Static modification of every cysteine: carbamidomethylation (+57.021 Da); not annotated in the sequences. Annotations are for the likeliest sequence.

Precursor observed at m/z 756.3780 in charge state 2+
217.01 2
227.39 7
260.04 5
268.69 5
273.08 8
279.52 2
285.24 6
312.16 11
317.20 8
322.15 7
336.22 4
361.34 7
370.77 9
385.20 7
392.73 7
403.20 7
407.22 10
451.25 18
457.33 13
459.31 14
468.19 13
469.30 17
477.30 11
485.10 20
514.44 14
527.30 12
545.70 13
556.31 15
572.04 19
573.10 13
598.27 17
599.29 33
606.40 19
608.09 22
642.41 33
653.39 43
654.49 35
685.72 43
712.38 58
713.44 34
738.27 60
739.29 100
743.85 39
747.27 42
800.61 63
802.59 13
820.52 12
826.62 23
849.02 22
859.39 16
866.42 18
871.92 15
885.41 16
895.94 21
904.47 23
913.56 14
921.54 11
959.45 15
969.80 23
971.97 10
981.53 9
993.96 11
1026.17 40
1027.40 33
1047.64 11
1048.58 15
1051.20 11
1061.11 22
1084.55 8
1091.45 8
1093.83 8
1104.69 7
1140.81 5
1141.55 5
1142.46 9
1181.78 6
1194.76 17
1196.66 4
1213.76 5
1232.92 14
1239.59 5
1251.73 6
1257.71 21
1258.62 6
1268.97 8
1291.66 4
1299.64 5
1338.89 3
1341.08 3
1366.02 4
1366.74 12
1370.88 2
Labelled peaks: 653.39 = y6+; 800.61 = y7+; 913.56 = y8+; 514.44 = y9++; 572.04 = y10++; 1257.71 = y11+; 1370.88 = y12+; 685.72 = y12++; 485.10 = b4+; 599.29 = b5+; 712.38 = b6+; 859.39 = b7+; 1239.59 = y11-H2O+; 457.33 = y8++ or a4+; 747.27 = precursor-H2O++; 713.44 = b6+ 13C; 1258.62 = y11+ 13C
Leading candidate: [Delta:H(2)C(2)]-DLDDNLFGQHLAK
Match confidence: good
Modified residues: an acetaldehyde adduct on the N-terminus
Precursor error: -0.1 ppm
Intensity explained: 29%
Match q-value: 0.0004
Protein: Torsin-1A (TOR1A, O14656)
Position in protein: 64-76
Neutral mass: 1510.741 Da

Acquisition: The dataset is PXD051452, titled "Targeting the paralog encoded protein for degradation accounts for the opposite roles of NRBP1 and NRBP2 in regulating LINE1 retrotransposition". The sample was obtained from Homo sapiens. Recorded for this sample: strain: MCF-7; material: cells; extract: immunoprecipitate, in-gel trypsin digest. The digestion used trypsin. Low-resolution MS/MS; allow 0.5 m/z on fragment masses.